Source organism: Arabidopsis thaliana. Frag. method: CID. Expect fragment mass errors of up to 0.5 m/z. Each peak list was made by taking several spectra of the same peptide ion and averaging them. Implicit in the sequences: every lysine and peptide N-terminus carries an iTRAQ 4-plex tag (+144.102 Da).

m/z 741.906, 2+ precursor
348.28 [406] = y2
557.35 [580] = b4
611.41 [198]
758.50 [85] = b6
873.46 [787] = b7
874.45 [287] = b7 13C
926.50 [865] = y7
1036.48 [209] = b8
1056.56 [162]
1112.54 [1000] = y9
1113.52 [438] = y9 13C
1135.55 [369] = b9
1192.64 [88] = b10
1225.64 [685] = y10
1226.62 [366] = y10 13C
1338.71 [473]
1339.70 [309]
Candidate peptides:
- LIGESNDYVGK 99%
PTMs: only the fixed ones; Formula: C60[13C]6H107N15[15N]2O21; Explained intensity: 84%